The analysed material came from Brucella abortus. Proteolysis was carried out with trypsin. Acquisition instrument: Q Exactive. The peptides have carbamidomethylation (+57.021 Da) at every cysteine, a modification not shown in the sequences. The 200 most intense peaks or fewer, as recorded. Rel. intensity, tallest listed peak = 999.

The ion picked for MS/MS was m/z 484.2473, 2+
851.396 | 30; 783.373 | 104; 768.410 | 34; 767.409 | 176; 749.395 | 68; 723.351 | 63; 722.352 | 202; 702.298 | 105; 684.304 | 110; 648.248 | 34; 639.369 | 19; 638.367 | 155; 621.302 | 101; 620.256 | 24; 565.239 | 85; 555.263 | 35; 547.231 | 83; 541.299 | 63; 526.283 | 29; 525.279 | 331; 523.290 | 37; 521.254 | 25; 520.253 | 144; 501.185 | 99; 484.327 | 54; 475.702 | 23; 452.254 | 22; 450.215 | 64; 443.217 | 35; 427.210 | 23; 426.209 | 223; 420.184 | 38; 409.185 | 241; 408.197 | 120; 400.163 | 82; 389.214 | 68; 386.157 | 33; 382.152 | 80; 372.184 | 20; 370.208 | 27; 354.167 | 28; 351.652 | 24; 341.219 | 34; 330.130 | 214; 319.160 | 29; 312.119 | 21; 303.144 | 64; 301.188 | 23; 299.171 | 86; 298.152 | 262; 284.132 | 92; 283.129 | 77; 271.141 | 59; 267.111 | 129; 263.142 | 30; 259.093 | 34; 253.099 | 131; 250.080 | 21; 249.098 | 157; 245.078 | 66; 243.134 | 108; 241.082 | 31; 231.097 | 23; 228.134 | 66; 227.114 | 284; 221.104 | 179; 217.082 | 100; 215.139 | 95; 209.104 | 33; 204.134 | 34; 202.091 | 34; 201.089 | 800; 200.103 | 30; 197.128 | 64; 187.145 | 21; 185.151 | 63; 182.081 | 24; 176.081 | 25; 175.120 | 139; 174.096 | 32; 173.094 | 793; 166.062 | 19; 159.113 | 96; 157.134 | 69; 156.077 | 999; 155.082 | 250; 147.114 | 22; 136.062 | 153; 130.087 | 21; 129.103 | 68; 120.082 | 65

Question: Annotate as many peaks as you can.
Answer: 156.077 y1+, 173.094 a2+, 174.096 a2+ iso1, 200.103 int. QA, 201.089 b2+, 202.091 b2+ iso1, 209.104 y2-H2O+, 215.139 int. EL-CO, 227.114 y2+, 228.134 int. VQ, 231.097 int. EE-CO, 241.082 int. EE-H2O, 243.134 int. EL, 259.093 int. EE, 263.142 y5++, 271.141 int. QAA, 298.152 y3+, 299.171 int. VQA, 312.119 b3-H2O+, 330.130 b3+, 341.219 int. LVQ, 370.208 int. VQAA, 409.185 y4-NH3+, 426.209 y4+, 427.210 y4+ iso1, 443.217 b4+, 525.279 y5+, 526.283 y5+ iso1, 638.367 y6+, 639.369 y6+ iso1, 749.395 y7-H2O+, 767.409 y7+, 768.410 y7+ iso1

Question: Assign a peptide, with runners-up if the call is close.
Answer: {"AEELVQAAH": "high"}

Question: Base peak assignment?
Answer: Ion y1+ is the peak at m/z 156.077: the last residue (H), charge 1+.